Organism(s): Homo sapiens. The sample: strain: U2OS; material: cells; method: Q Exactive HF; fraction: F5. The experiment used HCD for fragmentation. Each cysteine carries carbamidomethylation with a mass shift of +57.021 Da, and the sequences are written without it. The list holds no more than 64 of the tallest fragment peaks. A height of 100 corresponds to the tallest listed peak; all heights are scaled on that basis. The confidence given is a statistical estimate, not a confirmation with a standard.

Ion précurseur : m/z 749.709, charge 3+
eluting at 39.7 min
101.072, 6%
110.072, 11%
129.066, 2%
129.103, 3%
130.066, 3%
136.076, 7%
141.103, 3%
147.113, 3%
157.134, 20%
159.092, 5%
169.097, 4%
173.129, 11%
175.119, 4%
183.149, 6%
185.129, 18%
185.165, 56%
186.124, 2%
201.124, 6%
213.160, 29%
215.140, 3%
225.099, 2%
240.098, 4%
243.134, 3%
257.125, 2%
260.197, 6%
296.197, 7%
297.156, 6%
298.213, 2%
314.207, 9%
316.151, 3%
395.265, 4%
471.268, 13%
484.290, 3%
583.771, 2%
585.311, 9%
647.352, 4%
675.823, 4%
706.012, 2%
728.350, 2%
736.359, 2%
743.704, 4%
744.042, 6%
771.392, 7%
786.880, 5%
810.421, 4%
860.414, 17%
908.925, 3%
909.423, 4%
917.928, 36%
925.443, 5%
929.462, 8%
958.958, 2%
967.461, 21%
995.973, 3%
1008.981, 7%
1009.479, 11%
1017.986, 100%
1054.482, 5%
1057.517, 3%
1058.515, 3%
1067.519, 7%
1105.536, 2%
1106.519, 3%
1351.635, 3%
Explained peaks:
* 175.119 = y1
* 471.268 = y4
* 585.311 = y5
* 771.392 = y6
* 929.462 = y8
* 1057.517 = y9
* 736.359 = y12^2
* 786.880 = y13^2
* 860.414 = y14^2
* 917.928 = y15^2
* 967.461 = y16^2
* 1017.986 = y17^2
* 1067.519 = y18^2
* 213.160 = b2
* 314.207 = b3
* 908.925 = y15-18^2
* 909.423 = y15-17^2
* 1008.981 = y17-18^2
* 1009.479 = y17-17^2
* 1058.515 = y18-18^2
* 296.197 = b3-18
* 395.265 = b4-18
* 185.165 = a2
* 743.704 = parent-18^3
* 744.042 = parent-17^3
* 141.103 = internal PA-28
* 169.097 = internal PA
* 173.129 = internal VT-28
* 201.124 = internal VT
* 297.156 = internal PAQ
* 316.151 = internal TVD
* 101.072 = imm(Q)
* 159.092 = imm(W)
Ranked matches:
1. IVTVDFTREEQGTWNPAQR [0.99]
Calculated mass: 2246.1080 Da
Share of listed intensity explained: 75%
Backbone bonds with an ion: 13 of 18
Order not fixed by the main ion series: R8-E10, G12-T13, P16-Q18